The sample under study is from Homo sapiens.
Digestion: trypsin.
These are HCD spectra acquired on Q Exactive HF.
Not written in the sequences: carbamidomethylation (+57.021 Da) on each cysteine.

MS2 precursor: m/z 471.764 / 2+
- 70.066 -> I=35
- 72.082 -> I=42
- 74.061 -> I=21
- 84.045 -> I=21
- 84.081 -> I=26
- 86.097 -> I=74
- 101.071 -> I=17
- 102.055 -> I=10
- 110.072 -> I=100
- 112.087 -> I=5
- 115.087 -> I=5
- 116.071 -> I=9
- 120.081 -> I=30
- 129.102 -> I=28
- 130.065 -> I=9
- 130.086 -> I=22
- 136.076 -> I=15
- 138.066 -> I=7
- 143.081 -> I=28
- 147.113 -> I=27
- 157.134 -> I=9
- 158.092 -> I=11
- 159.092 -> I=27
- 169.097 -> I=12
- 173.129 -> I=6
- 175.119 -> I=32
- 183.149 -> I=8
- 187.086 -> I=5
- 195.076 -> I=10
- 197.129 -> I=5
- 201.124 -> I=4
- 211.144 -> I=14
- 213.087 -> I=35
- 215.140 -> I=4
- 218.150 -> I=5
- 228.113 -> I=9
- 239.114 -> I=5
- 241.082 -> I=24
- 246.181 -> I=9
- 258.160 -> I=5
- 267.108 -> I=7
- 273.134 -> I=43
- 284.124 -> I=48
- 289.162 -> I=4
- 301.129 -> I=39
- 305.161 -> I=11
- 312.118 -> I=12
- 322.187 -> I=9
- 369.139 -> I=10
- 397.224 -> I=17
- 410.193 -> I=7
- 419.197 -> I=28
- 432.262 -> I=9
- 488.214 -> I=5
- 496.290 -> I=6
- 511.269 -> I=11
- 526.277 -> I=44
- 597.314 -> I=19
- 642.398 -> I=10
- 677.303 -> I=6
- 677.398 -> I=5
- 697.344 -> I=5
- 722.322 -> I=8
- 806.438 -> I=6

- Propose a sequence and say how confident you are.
  HYPLWVK - highly likely

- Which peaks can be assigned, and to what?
  70.066: imm P; 72.082: imm V; 84.081: imm K-NH3; 86.097: imm L/I; 110.072: imm H; 129.102: y(1)-H2O; 130.086: y(1)-NH3; 136.076: imm Y; 147.113: y(1); 159.092: imm W; 183.149: internal PL-CO; 211.144: internal PL; 246.181: y(2); 273.134: a(2); 301.129: b(2); 397.224: internal PLW; 432.262: y(3); 496.290: internal PLWV; 511.269: b(4); 642.398: y(5); 697.344: b(5)